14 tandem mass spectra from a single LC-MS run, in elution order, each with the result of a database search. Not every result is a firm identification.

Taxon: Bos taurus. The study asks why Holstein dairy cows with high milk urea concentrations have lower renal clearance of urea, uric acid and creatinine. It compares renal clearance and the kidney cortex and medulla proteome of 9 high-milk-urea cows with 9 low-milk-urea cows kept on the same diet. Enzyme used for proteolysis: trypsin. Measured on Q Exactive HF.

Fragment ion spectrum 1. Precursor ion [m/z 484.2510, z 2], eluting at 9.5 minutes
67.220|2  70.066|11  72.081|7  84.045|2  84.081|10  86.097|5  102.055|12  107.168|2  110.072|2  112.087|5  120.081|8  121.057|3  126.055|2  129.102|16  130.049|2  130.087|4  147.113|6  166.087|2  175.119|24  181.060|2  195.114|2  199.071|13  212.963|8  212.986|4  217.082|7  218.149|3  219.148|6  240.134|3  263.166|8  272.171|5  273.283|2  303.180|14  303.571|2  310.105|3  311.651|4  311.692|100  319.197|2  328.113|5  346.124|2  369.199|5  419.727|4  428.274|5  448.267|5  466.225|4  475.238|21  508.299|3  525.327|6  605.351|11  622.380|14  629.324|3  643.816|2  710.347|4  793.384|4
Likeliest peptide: [Acetyl]-SSEPPPRR
Confidence in the match: 99%
Mass error: -0.9 ppm | Organism: Bos taurus | Neutral mass: 966.487 Da | Residues whose order the peaks leave open: P6-R7
Matched peaks: {"311.692": "y5^2", "175.119": "y1", "303.180": "y5-NH3^2", "622.380": "y5", "199.071": "b2-H2O", "102.055": "a1", "70.066": "P immonium", "605.351": "y5-NH3", "263.166": "y4^2", "217.082": "b2", "525.327": "y4", "448.267": "internal-PPPR", "428.274": "y3", "112.087": "R-NH3 immonium", "328.113": "b3-H2O", "793.384": "b7", "419.727": "y7^2", "508.299": "y4-NH3", "84.045": "E-H2O immonium", "346.124": "b3", "195.114": "internal-PP", "130.049": "b1"}

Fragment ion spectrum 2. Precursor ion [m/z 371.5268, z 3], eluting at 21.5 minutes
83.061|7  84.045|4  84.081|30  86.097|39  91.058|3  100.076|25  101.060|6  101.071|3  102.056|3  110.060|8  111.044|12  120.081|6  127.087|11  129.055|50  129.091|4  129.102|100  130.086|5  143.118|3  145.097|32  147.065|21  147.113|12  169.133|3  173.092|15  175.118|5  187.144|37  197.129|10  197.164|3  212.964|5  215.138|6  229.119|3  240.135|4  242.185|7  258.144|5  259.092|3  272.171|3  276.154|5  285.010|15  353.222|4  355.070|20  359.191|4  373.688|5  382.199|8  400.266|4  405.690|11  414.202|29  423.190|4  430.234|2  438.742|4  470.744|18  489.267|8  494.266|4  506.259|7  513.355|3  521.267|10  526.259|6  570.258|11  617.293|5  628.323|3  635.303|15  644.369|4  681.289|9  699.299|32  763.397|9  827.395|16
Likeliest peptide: ATLKEFM[Oxidation]EK
Confidence in the match: 99%
Mass error: +0.2 ppm | Organism: Bos taurus | Neutral mass: 1111.559 Da | Residues whose order the peaks leave open: none
Matched peaks: {"129.102": "y1-H2O", "86.097": "L/I immonium", "145.097": "a2", "699.299": "y5", "84.081": "K-NH3 immonium", "414.202": "y6^2", "470.744": "y7^2", "827.395": "y6", "173.092": "b2", "635.303": "y5-CH4SO", "147.113": "y1", "570.258": "y4", "405.690": "y6-NH3^2", "521.267": "y8^2", "681.289": "y5-H2O", "763.397": "y6-CH4SO", "382.199": "y6-CH4SO^2", "489.267": "y8-CH4SO^2", "506.259": "y4-CH4SO", "120.081": "F immonium", "258.144": "y2-H2O", "130.086": "y1-NH3", "276.154": "y2", "423.190": "y3", "438.742": "y7-CH4SO^2", "84.045": "E-H2O immonium", "359.191": "y3-CH4SO", "102.056": "E immonium"}

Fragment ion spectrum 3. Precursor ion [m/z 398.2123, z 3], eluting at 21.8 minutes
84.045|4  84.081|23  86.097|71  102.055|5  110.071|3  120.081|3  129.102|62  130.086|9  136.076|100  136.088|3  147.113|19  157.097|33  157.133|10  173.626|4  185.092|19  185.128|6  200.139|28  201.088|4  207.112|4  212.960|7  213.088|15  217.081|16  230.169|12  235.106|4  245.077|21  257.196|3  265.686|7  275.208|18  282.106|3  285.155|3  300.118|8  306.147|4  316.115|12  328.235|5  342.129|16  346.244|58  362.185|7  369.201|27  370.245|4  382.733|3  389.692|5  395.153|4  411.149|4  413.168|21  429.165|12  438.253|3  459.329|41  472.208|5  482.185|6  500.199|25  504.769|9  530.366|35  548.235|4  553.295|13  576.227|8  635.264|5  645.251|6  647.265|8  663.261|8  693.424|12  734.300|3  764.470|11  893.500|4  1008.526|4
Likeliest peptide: SPDEAYAIAKK
Confidence in the match: 99%
Mass error: +1.3 ppm | Neutral mass: 1191.615 Da | Residues whose order the peaks leave open: none
Matched peaks: {"136.076": "Y immonium", "86.097": "L/I immonium", "129.102": "y1-H2O", "346.244": "y3", "459.329": "y4", "530.366": "y5", "157.097": "a2", "200.139": "internal-AK", "369.201": "y10^3", "500.199": "b5", "84.081": "K-NH3 immonium", "245.077": "internal-DE", "413.168": "internal-PDEA", "147.113": "y1", "185.092": "b2", "275.208": "y2", "217.081": "internal-DE-CO", "342.129": "internal-PDE", "213.088": "internal-PD", "553.295": "y10^2", "316.115": "internal-DEA", "230.169": "y4^2", "429.165": "b4", "693.424": "y6", "764.470": "y7", "157.133": "internal-AI-CO", "130.086": "y1-NH3", "504.769": "y9^2", "663.261": "b6", "576.227": "internal-PDEAY", "647.265": "internal-PDEAYA", "300.118": "b3", "265.686": "y5^2", "482.185": "b5-H2O", "645.251": "b6-H2O", "185.128": "internal-AI", "102.055": "E immonium", "635.264": "a6", "328.235": "y3-H2O", "235.106": "internal-AY", "1008.526": "y9", "207.112": "internal-AY-CO", "84.045": "E-H2O immonium", "201.088": "internal-EA", "411.149": "b4-H2O", "173.626": "y3^2", "893.500": "y8", "306.147": "internal-AYA", "257.196": "y2-H2O", "282.106": "b3-H2O", "382.733": "y7^2", "734.300": "b7", "438.253": "y8-H2O^2"}

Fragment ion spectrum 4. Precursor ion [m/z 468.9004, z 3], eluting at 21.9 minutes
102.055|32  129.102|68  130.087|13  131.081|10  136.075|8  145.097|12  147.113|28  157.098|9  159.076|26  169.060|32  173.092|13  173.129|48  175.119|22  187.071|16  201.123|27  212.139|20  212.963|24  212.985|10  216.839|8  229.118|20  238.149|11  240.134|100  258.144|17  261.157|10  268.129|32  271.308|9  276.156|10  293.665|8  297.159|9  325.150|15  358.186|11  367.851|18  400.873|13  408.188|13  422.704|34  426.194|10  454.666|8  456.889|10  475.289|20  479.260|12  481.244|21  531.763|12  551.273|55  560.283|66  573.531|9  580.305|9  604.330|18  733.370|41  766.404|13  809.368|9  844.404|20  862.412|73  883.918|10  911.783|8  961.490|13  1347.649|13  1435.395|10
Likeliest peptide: EGVGTVEEEAKEK
Confidence in the match: 99%
Mass error: +1.0 ppm | Organism: Bos taurus | Neutral mass: 1403.679 Da | Residues whose order the peaks leave open: E1-G2, A10-K11
Matched peaks: {"862.412": "y7", "129.102": "y1-H2O", "560.283": "y10^2", "551.273": "y10-H2O^2", "173.129": "internal-TV-CO", "733.370": "y6", "422.704": "y7-H2O^2", "102.055": "a1", "169.060": "b2-H2O", "268.129": "b3-H2O", "147.113": "y1", "201.123": "internal-TV", "159.076": "a2", "481.244": "y8^2", "475.289": "y4", "844.404": "y7-H2O", "229.118": "internal-VE", "604.330": "y5", "258.144": "a3", "187.071": "b2", "325.150": "b4-H2O", "961.490": "y8", "130.087": "y1-NH3", "531.763": "y9^2", "238.149": "y4^2", "358.186": "y6-H2O^2", "426.194": "b5-H2O", "276.156": "y2", "157.098": "internal-GV", "293.665": "y5-H2O^2"}

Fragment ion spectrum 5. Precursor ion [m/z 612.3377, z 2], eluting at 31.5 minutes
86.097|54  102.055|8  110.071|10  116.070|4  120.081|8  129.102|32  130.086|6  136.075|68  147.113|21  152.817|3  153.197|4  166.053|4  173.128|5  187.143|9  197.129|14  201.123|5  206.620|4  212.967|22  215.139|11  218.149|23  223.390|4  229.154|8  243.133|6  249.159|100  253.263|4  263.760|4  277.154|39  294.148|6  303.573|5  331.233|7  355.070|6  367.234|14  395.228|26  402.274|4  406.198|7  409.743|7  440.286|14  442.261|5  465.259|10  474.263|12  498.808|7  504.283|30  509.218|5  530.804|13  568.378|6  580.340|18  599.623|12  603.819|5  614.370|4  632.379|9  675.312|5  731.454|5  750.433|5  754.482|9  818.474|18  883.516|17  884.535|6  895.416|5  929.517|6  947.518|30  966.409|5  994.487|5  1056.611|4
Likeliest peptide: YLESVKPLM[Oxidation]K
Confidence in the match: 99%
Mass error: -1.9 ppm | Organism: Bos taurus | Neutral mass: 1222.661 Da | Residues whose order the peaks leave open: P7-L8
Matched peaks: {"249.159": "a2", "136.075": "Y immonium", "86.097": "L/I immonium", "277.154": "b2", "129.102": "y1-H2O", "504.283": "y4", "947.518": "y8", "147.113": "y1", "580.340": "precursor-CH4SO^2", "818.474": "y7", "440.286": "y4-CH4SO", "530.804": "y9^2", "474.263": "y8^2", "215.139": "internal-LE-CO", "465.259": "y8-H2O^2", "632.379": "y5", "754.482": "y7-CH4SO", "102.055": "E immonium", "406.198": "b3", "498.808": "y9-CH4SO^2", "409.743": "y7^2", "929.517": "y8-H2O", "294.148": "y2", "130.086": "y1-NH3", "243.133": "internal-LE", "568.378": "y5-CH4SO", "603.819": "precursor-NH3^2", "731.454": "y6"}

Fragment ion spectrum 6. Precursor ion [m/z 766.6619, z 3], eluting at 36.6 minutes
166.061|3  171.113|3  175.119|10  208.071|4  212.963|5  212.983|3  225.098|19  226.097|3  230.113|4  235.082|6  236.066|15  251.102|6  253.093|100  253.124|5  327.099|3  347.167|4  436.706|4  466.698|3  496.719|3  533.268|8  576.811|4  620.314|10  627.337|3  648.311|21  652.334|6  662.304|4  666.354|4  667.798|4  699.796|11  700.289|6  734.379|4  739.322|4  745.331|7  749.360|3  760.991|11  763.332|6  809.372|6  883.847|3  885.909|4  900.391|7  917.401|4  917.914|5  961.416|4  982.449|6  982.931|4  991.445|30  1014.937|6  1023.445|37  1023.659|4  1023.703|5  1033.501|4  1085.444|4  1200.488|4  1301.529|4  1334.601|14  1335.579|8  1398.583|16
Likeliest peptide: DHPDLQGHPTDEM[Oxidation]FESVGDR
Confidence in the match: 99%
Mass error: -0.7 ppm | Organism: Bos taurus | Neutral mass: 2296.964 Da | Residues whose order the peaks leave open: D1-H2, P3-D4, L5-G7, E12-M13, S16-V17, G18-D19
Matched peaks: {"253.093": "b2", "1023.445": "y18^2", "991.445": "y18-CH4SO^2", "648.311": "internal-PDLQGH", "225.098": "a2", "1398.583": "y12", "760.991": "precursor-NH3^3", "699.796": "y12^2", "175.119": "y1", "533.268": "y5", "745.331": "b7-H2O", "900.391": "b8", "809.372": "y7", "235.082": "b2-H2O", "763.332": "b7", "1014.937": "y18-NH3^2", "662.304": "y6", "917.401": "y16^2", "667.798": "y12-CH4SO^2", "347.167": "y3", "1301.529": "y11", "1200.488": "y10", "1085.444": "y9"}

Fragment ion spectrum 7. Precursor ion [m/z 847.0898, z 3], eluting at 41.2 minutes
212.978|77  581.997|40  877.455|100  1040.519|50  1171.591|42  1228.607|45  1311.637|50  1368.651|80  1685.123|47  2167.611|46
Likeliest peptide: KPSVPAQTQAYGPSSYSTQTWVR
Confidence in the match: 60%
Neutral mass: 2538.248 Da
Matched peaks: {"877.455": "y7", "1368.651": "y12", "1040.519": "y8", "1311.637": "y11"}

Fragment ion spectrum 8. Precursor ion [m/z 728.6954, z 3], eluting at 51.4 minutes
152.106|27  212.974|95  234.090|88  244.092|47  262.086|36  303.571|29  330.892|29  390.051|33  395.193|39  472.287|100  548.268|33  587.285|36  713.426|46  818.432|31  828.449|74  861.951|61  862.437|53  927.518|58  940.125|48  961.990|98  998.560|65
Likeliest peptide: SC[Propionamide]SLSSAQHDVAVDLQPLSR
Confidence in the match: 90%
Mass error: +0.1 ppm | Organism: Bos taurus | Neutral mass: 2183.064 Da | Residues whose order the peaks leave open: S1-C2, S3-L4, S6-V11, L15-Q16, P17-R20
Matched peaks: {"472.287": "y4", "961.990": "y18^2", "234.090": "a2", "828.449": "y7", "998.560": "y9", "861.951": "y16^2", "927.518": "y8", "713.426": "y6", "262.086": "b2", "818.432": "y15^2"}

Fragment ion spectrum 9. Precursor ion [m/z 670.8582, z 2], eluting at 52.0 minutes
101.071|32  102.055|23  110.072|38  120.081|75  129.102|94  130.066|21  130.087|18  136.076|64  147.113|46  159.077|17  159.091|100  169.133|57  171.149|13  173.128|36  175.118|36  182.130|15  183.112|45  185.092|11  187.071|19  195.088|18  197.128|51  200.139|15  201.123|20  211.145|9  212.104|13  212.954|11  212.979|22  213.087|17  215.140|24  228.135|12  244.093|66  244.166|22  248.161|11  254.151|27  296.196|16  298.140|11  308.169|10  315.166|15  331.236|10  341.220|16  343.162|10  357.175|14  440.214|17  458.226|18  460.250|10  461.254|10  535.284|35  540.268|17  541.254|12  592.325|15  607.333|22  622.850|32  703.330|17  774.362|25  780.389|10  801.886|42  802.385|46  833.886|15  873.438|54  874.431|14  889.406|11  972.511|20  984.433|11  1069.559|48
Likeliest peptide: ASIPVVAYYETK
Confidence in the match: 99%
Mass error: -0.4 ppm | Organism: Bos taurus | Neutral mass: 1339.702 Da | Residues whose order the peaks leave open: A1-S2, Y9-E10
Matched peaks: {"129.102": "y1-H2O", "136.076": "Y immonium", "873.438": "y7", "1069.559": "y9", "147.113": "y1", "535.284": "y9^2", "254.151": "b3-H2O", "774.362": "y6", "102.055": "E immonium", "244.166": "a3", "972.511": "y8", "130.087": "y1-NH3", "703.330": "y5", "159.077": "b2", "540.268": "y4", "296.196": "internal-PVV", "248.161": "y2"}

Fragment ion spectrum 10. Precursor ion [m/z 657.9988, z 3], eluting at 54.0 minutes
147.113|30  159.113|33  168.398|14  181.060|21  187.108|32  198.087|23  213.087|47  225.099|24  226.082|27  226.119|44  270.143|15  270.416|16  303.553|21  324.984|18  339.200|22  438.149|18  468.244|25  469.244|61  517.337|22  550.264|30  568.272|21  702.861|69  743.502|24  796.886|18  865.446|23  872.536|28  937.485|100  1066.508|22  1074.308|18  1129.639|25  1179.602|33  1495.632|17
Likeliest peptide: QNPDIPQLEPC[Propionamide]DYLKK
Confidence in the match: 90%
Mass error: -1.3 ppm | Organism: Bos taurus | Neutral mass: 1970.975 Da | Residues whose order the peaks leave open: Q1-N2, P3-I5, P6-Q7, L8-E9, P10-K15
Matched peaks: {"937.485": "y7", "702.861": "y11^2", "469.244": "y7^2", "213.087": "internal-PD", "226.119": "internal-PQ", "1179.602": "y9", "147.113": "y1", "550.264": "b5-H2O", "226.082": "b2-NH3", "468.244": "internal-PQLE", "225.099": "b2-H2O", "865.446": "y14^2", "339.200": "internal-IPQ", "568.272": "b5"}

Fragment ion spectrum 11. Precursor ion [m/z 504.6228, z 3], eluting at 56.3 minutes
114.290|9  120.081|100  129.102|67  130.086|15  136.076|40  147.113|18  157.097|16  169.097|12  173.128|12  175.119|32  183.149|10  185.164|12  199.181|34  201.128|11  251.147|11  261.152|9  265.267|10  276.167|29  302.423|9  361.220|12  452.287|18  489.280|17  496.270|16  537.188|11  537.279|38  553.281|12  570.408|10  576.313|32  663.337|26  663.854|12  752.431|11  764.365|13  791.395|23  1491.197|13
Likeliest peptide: GVPALVALGASSQSVR
Confidence in the match: 90%
Mass error: -0.1 ppm | Organism: Bos taurus | Neutral mass: 1510.847 Da | Residues whose order the peaks leave open: G1-V2, P3-L8, G9-A10, S14-V15
Matched peaks: {"129.102": "a2", "576.313": "y5", "175.119": "y1", "663.337": "y6", "791.395": "y8", "452.287": "internal-PALVA", "489.280": "y4", "157.097": "b2", "361.220": "y3"}

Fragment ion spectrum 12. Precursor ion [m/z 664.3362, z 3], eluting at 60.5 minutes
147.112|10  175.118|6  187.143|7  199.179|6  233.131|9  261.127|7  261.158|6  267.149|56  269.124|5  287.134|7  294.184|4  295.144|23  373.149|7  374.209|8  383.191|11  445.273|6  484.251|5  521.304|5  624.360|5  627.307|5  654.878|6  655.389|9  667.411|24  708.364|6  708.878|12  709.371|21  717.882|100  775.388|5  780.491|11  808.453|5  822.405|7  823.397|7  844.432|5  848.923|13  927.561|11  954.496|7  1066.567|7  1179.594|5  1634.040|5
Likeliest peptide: FFFDPGTQDKVTYGQLK
Confidence in the match: 90%
Mass error: +1.6 ppm | Organism: Bos taurus | Neutral mass: 1989.987 Da | Residues whose order the peaks leave open: P5-K10, V11-Y13, G14-L16
Matched peaks: {"717.882": "y13^2", "267.149": "a2", "295.144": "b2", "709.371": "y13-NH3^2", "848.923": "y15^2", "708.878": "y13-H2O^2", "147.112": "y1", "287.134": "internal-GTQ", "445.273": "y4", "775.388": "y14^2", "627.307": "internal-PGTQDK", "269.124": "internal-GTQ-H2O", "808.453": "y7"}

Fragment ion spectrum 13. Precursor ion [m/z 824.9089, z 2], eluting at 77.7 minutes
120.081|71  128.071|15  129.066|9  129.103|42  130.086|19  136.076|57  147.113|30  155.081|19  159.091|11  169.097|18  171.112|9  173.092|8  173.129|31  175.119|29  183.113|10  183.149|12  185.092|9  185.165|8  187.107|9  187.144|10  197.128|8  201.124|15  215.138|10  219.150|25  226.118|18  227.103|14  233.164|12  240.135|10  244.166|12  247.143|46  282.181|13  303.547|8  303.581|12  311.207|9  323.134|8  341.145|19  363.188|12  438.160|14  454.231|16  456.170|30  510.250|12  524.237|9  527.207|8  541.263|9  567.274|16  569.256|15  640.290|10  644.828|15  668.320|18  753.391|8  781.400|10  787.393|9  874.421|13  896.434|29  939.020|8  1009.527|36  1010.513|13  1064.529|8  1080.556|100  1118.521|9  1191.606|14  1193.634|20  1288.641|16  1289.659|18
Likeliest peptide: DDGPAIAIDLTGFSEK
Confidence in the match: 99%
Mass error: +2.5 ppm | Organism: Bos taurus | Neutral mass: 1647.803 Da | Residues whose order the peaks leave open: D1-A5, S14-E15
Matched peaks: {"1080.556": "y10", "120.081": "F immonium", "129.103": "y1-H2O", "1009.527": "y9", "147.113": "y1", "456.170": "b5", "896.434": "y8", "1193.634": "y11", "341.145": "internal-DGPA", "130.086": "y1-NH3", "226.118": "internal-GPA", "668.320": "y6", "567.274": "y5", "569.256": "b6", "438.160": "b5-H2O", "282.181": "internal-PAI", "363.188": "y3", "510.250": "y4", "781.400": "y7", "640.290": "b7", "541.263": "a6", "1064.529": "b11-H2O"}

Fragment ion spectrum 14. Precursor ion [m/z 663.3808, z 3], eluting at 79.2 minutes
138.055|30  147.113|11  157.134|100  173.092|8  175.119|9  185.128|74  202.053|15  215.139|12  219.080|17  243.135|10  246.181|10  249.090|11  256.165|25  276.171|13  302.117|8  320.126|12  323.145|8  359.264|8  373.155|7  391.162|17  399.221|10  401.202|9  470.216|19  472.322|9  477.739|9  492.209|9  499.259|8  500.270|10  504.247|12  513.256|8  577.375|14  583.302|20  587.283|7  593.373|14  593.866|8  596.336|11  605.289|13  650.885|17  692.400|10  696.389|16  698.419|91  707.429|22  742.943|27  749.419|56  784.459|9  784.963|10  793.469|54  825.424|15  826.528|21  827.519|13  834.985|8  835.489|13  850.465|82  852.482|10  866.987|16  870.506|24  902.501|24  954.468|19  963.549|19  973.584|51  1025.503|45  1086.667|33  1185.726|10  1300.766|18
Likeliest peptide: ALAM[Oxidation]TALDVIFKPELLAR
Confidence in the match: 99%
Mass error: +1.5 ppm | Organism: Bos taurus | Neutral mass: 1987.121 Da | Residues whose order the peaks leave open: A1-L2, P13-E14, L15-A17
Matched peaks: {"157.134": "a2", "698.419": "y6", "185.128": "b2", "793.469": "y14^2", "973.584": "y8", "1086.667": "y9", "742.943": "y13^2", "256.165": "b3", "870.506": "y16-CH4SO^2", "902.501": "y16^2", "707.429": "y12^2", "826.528": "y7", "1300.766": "y11", "219.080": "internal-AM[Oxidation]", "650.885": "y11^2", "391.162": "internal-AM[Oxidation]TA", "866.987": "y15^2", "593.373": "y10^2", "835.489": "y15-CH4SO^2+i", "276.171": "internal-FK", "215.139": "internal-EL-CO", "504.247": "b5", "320.126": "internal-AM[Oxidation]T", "249.090": "internal-M[Oxidation]T", "243.135": "internal-EL", "784.963": "y14-NH3^2", "1185.726": "y10", "399.221": "internal-ALDV", "472.322": "y4", "175.119": "y1", "784.459": "y14-H2O^2", "401.202": "internal-TALD", "173.092": "internal-TA", "834.985": "y15-CH4SO^2", "302.117": "internal-AM[Oxidation]T-H2O"}
Likely co-fragmented peptide: GQHFILEEAITGDFALVK, 3+, precursor 663.35. Ions: y1 147.113, y2 246.181, b3 323.145, y3 359.264, b4 470.216, y5 577.375, b5 583.302, y6 692.400, y7 749.419, b7 825.424, y8 850.465, b8 954.468, y9 963.549, b9 1025.503